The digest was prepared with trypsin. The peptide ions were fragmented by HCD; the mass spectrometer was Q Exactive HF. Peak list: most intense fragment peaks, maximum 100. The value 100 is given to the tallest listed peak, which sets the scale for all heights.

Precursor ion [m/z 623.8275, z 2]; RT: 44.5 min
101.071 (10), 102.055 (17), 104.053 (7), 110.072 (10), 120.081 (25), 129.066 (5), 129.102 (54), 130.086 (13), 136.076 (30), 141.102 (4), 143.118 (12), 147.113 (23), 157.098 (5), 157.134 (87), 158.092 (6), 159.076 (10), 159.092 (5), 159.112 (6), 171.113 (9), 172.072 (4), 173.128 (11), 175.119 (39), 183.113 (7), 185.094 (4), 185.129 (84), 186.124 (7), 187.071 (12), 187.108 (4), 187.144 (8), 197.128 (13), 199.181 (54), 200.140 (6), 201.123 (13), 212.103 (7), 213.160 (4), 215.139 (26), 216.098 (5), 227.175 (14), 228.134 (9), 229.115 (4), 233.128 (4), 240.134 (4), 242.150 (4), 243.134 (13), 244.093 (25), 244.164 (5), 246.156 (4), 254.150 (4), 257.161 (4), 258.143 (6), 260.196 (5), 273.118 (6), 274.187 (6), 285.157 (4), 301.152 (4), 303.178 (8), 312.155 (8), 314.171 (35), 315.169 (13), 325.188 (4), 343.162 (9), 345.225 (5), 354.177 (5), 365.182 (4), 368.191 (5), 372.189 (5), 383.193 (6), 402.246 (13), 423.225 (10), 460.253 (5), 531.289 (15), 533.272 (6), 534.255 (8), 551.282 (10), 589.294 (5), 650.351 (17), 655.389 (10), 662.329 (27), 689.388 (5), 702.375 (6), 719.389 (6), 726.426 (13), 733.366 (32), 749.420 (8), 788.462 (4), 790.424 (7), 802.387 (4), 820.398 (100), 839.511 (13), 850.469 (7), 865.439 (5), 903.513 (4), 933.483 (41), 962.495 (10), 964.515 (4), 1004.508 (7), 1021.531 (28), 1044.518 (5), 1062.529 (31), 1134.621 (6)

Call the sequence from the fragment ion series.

The neutral mass calculated from the precursor m/z 623.8275 and charge 2+ is 1245.640 Da.

Take water plus a proton (19.018) as the start and read the y series from the C-terminus:
y1 175.119: +156.101 = R
y2 274.187: +99.068 = V
y3 402.246: +128.059 = Q
y4 531.289: +129.043 = E
y5 662.329: +131.040 = M
y6 733.366: +71.037 = A
y7 820.398: +87.032 = S
y8 933.483: +113.085 = L/I
y9 1062.529: +129.046 = E
Difference between MH+ and the last y ion: 184.12 = a gap consistent with A + L/I

b-ion ladder, read starting at the N-terminus, from a single proton (1.007):
b2 185.129: +184.122 = a gap consistent with A + L/I
b3 314.171: +129.042 = E

Combined: <gap 184.122>ELSAMEQVR. These steps give only the mass of each gap. Any L could be I.

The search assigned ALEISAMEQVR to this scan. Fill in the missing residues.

AL weighs 184.121, for the gap of 184.122.
The peptide's calculated mass is 1245.639 Da.

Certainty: confident, 99%
Identified fragments: y1+ +R 175.119 | y2+ +V 274.187 | y3+ +Q 402.246 | y4+ +E 531.289 | y5+ +M 662.329 | y6+ +A 733.366 | y7+ +S 820.398 | y8+ +I 933.483 | y9+ +E 1062.529 | b2+ +AL 185.129 | b3+ +E 314.171 | y1-NH3+ 158.092 | y2-NH3+ 257.161 | y7-H2O+ 802.387 | y9-H2O+ 1044.518 | a2+ 157.134 | immonium Q 101.071 | immonium E 102.055 | immonium M 104.053
Probably co-isolated: ILGNTVVQFEK, charge 2, m/z 624.36; its peaks: y1+ 147.113 | b2+ 227.175 | y3+ 423.225 | y4+ 551.282 | y5+ 650.351 | y6+ 749.420 | y7+ 850.469 | y8+ 964.515 | y9+ 1021.531 | y10+ 1134.621